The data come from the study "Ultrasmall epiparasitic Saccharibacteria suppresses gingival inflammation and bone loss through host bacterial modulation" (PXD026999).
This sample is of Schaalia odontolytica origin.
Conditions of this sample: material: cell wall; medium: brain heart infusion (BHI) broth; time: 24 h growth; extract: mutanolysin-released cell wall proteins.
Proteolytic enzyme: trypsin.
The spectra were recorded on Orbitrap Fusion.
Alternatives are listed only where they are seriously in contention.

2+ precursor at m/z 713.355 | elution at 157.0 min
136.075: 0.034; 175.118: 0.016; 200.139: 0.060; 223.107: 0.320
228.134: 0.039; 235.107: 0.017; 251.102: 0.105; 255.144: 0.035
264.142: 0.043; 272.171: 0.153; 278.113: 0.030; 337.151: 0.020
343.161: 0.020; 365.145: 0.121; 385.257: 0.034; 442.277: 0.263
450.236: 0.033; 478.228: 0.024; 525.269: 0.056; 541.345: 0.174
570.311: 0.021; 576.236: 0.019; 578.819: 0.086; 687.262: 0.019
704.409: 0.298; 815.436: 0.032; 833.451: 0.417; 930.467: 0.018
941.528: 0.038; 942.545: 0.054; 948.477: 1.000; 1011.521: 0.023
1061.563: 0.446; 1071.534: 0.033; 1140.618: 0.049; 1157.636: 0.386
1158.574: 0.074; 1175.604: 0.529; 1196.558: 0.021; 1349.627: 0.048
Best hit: SYNLDEYVGLPR 99%
Modifications: none
Elemental formula: C64H96N16O21
Share of listed intensity explained: 82%
Bond coverage: 10 of 11
Protein match: Glucosamine-6-phosphate deaminase (nagB, A0A0V8RQS3)
Species: Schaalia odontolytica
Fragment annotation: 948.477 [y8], 1175.604 [y10], 1061.563 [y9], 833.451 [y7], 223.107 [a2], 704.409 [y6], 442.277 [y4], 541.345 [y5], 272.171 [y2], 365.145 [b3], 251.102 [b2], 1158.574 [y10-NH3], 200.139 [int. NL-CO], 228.134 [int. NL], 255.144 [y2-NH3], 136.075 [imm. Y], 385.257 [y3], 450.236 [a4], 815.436 [y7-H2O], 278.113 [int. YN], 478.228 [b4], 343.161 [int. NLD], 337.151 [a3], 930.467 [y8-H2O], 175.118 [y1]